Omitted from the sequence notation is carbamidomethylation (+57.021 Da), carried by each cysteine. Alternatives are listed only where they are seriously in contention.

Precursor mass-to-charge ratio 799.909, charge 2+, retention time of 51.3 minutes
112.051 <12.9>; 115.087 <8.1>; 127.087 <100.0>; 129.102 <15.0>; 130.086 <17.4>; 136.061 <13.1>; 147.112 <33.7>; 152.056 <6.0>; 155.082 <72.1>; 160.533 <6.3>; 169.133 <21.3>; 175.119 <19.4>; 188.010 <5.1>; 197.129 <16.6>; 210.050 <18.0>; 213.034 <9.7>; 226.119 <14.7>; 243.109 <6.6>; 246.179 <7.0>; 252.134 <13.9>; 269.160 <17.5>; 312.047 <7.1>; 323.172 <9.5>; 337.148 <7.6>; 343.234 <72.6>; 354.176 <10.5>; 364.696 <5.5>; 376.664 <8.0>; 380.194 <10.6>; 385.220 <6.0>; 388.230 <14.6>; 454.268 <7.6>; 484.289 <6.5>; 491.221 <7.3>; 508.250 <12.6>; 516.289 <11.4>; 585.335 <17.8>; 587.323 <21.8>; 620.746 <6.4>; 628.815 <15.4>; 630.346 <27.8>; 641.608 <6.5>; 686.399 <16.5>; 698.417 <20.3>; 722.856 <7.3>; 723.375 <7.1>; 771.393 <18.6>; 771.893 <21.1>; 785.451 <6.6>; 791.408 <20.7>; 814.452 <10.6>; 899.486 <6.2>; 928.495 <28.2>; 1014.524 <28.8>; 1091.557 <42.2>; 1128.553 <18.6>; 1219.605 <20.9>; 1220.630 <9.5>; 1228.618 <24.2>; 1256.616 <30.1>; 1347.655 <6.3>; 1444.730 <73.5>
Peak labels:
127.087 a2
155.082 b2
175.119 y1
226.119 int(PQ)
243.109 int(NQ)
252.134 b3
323.172 int(PPQ)
354.176 int(PQQ)
380.194 b4
388.230 y4
491.221 b5-NH3
508.250 b5
516.289 y5
587.323 y6
686.399 y7
771.393 y14^2+
771.893 y14^2+ iso1
814.452 y8
928.495 y9
1091.557 y10
1219.605 y11
1444.730 y13
Best candidate: GPPQQYNQVAQGGVR
How sure: 99%
Alternative assignments: none
Modifications: none; Formula: C68H107N23O22; Calculated mass: 1597.7961 Da; Matched intensity: 49%; Neutral mass: 1597.803 Da; Order not shown by the fragments: G12-V14

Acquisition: The study's record names Caenorhabditis elegans and Homo sapiens. Digestion of the proteins employed trypsin. Spectra from Q Exactive HF, fragmentation method HCD.